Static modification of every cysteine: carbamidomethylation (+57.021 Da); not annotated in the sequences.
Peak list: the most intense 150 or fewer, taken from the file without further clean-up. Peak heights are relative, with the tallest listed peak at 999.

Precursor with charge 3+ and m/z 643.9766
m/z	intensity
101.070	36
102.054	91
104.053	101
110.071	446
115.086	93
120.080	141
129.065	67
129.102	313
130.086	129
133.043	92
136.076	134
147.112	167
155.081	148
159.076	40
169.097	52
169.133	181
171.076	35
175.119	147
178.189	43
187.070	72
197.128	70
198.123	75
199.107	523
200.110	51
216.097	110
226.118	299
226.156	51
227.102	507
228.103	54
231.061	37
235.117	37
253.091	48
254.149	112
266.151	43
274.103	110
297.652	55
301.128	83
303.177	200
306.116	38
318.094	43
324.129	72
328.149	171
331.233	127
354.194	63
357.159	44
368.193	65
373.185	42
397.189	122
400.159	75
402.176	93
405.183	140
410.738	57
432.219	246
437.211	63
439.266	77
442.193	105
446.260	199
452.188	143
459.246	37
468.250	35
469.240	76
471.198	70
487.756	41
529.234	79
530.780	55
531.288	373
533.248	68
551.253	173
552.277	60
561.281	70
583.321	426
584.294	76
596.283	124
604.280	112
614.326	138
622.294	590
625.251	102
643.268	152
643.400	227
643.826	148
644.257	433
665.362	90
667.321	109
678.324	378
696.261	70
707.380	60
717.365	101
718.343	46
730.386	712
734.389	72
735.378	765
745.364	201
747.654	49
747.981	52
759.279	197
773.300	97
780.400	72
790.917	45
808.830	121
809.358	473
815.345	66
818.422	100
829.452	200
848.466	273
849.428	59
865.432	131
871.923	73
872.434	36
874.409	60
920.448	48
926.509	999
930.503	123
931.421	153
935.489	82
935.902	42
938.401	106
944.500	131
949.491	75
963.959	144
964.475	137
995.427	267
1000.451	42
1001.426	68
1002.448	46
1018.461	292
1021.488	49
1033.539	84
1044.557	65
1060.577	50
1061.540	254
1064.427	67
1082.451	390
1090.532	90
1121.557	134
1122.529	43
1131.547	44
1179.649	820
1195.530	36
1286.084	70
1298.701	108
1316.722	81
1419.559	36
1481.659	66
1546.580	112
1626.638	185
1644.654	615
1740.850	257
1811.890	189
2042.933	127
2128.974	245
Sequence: EGHQVALLSGEMM[Oxidation]VEQR, 99%
Elemental formula: C79H132N24O28S2; Theoretical neutral mass: 1928.9084 Da; Observed mass: 1928.908 Da; Stretches of unproven order: E1-G2
Fragment ions: y1 (175.119) | y2 (303.177) | y3 (432.219) | y4 (531.288) | y4++ (266.151) | y5 (678.324) | y6 (809.358) | y6++ (405.183) | y7 (938.401) | y8 (995.427) | y9 (1082.451) | y10 (1195.530) | b2 (187.070) | b3 (324.129) | b4 (452.188) | b5 (551.253) | b6 (622.294) | b7 (735.378) | b7++ (368.193) | b8 (848.466) | b9 (935.489) | b9++ (468.250) | b11 (1121.557) | b11++ (561.281) | y5-CH4SO (614.326) | y6-CH4SO (745.364) | y6-CH4SO++ (373.185) | y7-CH4SO (874.409) | y8-CH4SO (931.421) | y9-CH4SO (1018.461) | y10-CH4SO (1131.547) | b3-H2O (306.116) | b5-H2O (533.248) | b6-H2O (604.280) | b7-H2O (717.365) | b7-NH3 (718.343) | b9-H2O++ (459.246) | b10-H2O++ (487.756) | b11-H2O++ (552.277) | b14-NH3 (1481.659) | a1 (102.054) | a2 (159.076) | a7 (707.380) | internal SGE (274.103) | Imm-Q (101.070) | Imm-M (104.053) | Imm-H (110.071)

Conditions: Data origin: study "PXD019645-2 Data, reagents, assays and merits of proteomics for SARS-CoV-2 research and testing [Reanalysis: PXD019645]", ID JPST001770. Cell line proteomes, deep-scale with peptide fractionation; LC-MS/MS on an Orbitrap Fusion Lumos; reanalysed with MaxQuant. Peptides were produced with trypsin as the protease. The mass spectrometer used for acquisition was Orbitrap Fusion Lumos.